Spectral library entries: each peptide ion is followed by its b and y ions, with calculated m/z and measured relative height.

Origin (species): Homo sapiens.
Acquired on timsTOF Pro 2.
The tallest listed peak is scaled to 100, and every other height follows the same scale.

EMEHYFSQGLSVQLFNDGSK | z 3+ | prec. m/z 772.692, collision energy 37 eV
291.166: 64 y3, 406.193: 28 y4, 454.727: 76 y8++, 504.261: 66 y9++, 520.236: 100 y5, 526.711: 59 b8++,
527.192: 45 b4, 547.777: 43 y10++, 611.763: 76 b10++, 632.830: 65 y12++, 655.280: 43 b11++, 667.305: 56 y6,
690.255: 11 b5, 780.389: 51 y7, 825.385: 65 b14++, 837.324: 41 b6, 908.447: 89 y8, 924.356: 88 b7,
955.941: 88 b16++, 1007.516: 34 y9, 1052.414: 45 b8, 1094.548: 57 y10, 1109.436: 36 b9, 1222.520: 41 b10,
1264.653: 52 y12

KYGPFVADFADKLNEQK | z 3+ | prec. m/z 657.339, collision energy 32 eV
404.214: 74 y3, 473.254: 100 y8++, 546.788: 96 y9++, 759.436: 44 y6, 763.414: 53 b7, 811.415: 90 y14++,
839.925: 54 y15++, 874.463: 41 y7, 878.441: 71 b8, 912.452: 85 b16++, 921.457: 64 y16++, 1278.632: 54 y11,
1377.701: 47 y12

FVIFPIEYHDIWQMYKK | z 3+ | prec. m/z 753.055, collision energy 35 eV
247.144: 71 b2, 349.189: 5 y5++, 360.228: 60 b3, 438.271: 71 y3, 827.408: 68 y12++, 875.935: 61 y13++,
883.449: 41 y6, 949.469: 50 y14++, 996.534: 76 y7, 1006.011: 100 y15++, 1056.027: 72 b16++, 1248.619: 49 y9

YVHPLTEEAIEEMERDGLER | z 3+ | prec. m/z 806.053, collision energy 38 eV
373.201: 18 y6++, 400.198: 32 b3, 474.267: 41 y4, 503.243: 39 y8++, 706.341: 35 b12++, 724.346: 54 y12++,
960.454: 49 y16++, 971.946: 35 b16++, 1008.981: 100 y17++, 1040.505: 29 b9, 1077.510: 10 y18++, 1127.044: 39 y19++

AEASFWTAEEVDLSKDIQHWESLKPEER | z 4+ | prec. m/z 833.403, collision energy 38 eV
359.156: 66 b4, 506.225: 50 b5, 530.257: 97 y4, 587.299: 90 y9++, 655.828: 88 y10++, 658.352: 43 y5,
692.304: 58 b6, 793.352: 53 b7, 833.913: 100 y13++, 858.468: 31 y7, 1055.532: 5 y17++, 1122.474: 49 b10,
1169.587: 10 y19++, 1173.590: 39 y9, 1234.109: 41 y20++

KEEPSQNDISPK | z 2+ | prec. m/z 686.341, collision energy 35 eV
244.166: 81 y2, 331.198: 100 y3, 387.187: 86 b3, 444.282: 72 y4, 571.272: 83 b5, 673.352: 60 y6,
699.331: 84 b6, 813.374: 37 b7, 888.442: 45 y8, 985.495: 50 y9, 1041.485: 70 b9, 1114.537: 72 y10,
1128.517: 48 b10, 1243.580: 67 y11

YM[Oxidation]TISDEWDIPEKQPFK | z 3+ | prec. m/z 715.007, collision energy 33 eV
311.106: 69 b2, 412.154: 34 b3, 493.787: 85 y8++, 776.430: 27 y6, 873.483: 100 y7, 916.957: 53 y15++,
1101.594: 40 y9, 1157.446: 50 b9

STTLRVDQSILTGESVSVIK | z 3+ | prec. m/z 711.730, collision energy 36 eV
260.197: 46 y2, 446.297: 58 y4, 451.241: 80 b8++, 494.757: 92 b9++, 516.800: 67 y10++, 545.366: 65 y5,
551.299: 54 b10++, 559.320: 95 b5, 607.841: 11 b11++, 632.398: 42 y6, 658.364: 57 b12++, 686.875: 74 b13++,
761.440: 59 y7, 773.415: 54 b7, 818.462: 100 y8, 901.474: 18 b8, 919.509: 37 y9, 922.528: 72 y17++,
988.506: 91 b9, 1032.594: 72 y10, 1101.590: 55 b10, 1214.674: 34 b11, 1232.710: 25 y12, 1315.722: 53 b12

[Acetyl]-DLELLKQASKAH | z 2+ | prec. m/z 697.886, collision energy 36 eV
513.255: 41 b4, 513.278: 27 y5, 641.337: 43 y6, 882.493: 100 b7, 882.516: 31 y8, 1040.562: 36 b9